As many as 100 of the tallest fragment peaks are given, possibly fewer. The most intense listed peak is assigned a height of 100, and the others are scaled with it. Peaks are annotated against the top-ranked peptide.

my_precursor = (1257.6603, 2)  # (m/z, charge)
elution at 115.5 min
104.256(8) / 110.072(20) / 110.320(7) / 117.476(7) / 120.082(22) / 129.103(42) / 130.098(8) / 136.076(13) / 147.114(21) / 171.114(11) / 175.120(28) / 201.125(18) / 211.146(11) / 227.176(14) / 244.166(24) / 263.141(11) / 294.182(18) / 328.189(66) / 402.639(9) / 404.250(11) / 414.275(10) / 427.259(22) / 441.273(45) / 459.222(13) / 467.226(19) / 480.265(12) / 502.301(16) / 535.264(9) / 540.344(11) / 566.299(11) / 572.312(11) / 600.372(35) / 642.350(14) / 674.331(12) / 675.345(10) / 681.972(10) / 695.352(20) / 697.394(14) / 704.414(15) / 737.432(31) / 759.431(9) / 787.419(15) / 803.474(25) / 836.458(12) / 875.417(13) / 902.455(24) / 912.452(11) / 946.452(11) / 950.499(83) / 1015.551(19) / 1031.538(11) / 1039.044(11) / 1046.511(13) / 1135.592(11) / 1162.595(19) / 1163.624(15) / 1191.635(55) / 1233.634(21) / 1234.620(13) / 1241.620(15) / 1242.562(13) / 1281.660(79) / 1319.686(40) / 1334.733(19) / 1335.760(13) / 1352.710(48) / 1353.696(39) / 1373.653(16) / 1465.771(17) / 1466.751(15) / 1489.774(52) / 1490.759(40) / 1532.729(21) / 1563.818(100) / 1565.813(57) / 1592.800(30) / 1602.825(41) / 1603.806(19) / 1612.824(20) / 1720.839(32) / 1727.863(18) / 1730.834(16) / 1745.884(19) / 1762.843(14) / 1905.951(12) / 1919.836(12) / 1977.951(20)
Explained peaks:
ion	m/z
imm(H)	110.072
imm(F)	120.082
imm(Y)	136.076
y1	175.120
b4-NH3	427.259
b6	674.331
y6	704.414
b7	787.419
y7	803.474
b8	902.455
y16-NH3++	912.452
b10	1162.595
b11	1233.634
y11	1281.660
y12	1352.710
y13	1465.771
y14	1612.824
y15	1727.863
Sequences that fit:
  KLTTDDLDFIAPEHDVYLVGPR [0.90]
Formula: C114H176N28O36 | Monoisotopic mass: 2513.2802 Da | Bonds covered: 9 of 21 | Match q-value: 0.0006 | Protein match: Flavohemoprotein (YHB1, Q59MV9) | Residues: 350-371 | Order not shown by the fragments: K1-D6, P12-D15, Y17-P21

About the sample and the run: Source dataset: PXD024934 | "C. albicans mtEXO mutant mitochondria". Source organism: Candida albicans. The sample: material: isolated mitochondria; extract: FASP trypsin digest. The digestion used trypsin. Tandem mass spectra were obtained on LTQ Orbitrap Elite by means of HCD fragmentation.